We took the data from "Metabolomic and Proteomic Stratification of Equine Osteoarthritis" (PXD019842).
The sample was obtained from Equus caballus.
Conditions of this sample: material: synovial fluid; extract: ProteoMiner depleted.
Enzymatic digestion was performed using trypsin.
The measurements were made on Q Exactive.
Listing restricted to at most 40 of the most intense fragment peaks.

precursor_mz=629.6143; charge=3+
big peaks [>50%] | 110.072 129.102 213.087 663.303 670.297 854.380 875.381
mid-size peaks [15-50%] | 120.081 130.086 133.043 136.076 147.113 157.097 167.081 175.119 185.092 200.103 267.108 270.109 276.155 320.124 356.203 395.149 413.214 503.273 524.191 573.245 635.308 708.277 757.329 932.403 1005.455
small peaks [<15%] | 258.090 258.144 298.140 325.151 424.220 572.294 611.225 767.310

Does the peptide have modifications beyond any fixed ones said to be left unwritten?
Yes, it bears carbamidomethylation on C5 and carbamidomethylation on C13.

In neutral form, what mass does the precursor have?
Mass (neutral) 1885.821 Da, computed as (m/z − 1.00728) × 3.

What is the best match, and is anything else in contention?
AQRFC(+57.02)PDGTPSPC(+57.02)HEK
Estimated probability: 0.99
Alternatives: none in contention

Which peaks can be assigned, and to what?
{"y5": 670.30, "Imm-H": 110.07, "y7": 854.38, "b5": 663.30, "b7": 875.38, "internal PD": 213.09, "y1-H2O": 129.10, "y3": 413.21, "internal PS-CO": 157.10, "internal PS": 185.09, "y6": 757.33, "a5": 635.31, "b8": 932.40, "y1": 147.11, "internal HE": 267.11, "b3": 356.20, "y1-NH3": 130.09, "y4": 573.25, "b2": 200.10, "internal PS-H2O": 167.08, "internal PDG": 270.11, "internal PSPC(+57.02)HE": 708.28, "Imm-C(cam)": 133.04, "Imm-F": 120.08, "internal PC(+57.02)HE": 524.19, "y2": 276.16, "internal PC(+57.02)H": 395.15, "b4": 503.27, "y2-H2O": 258.14, "internal C(+57.02)P": 258.09}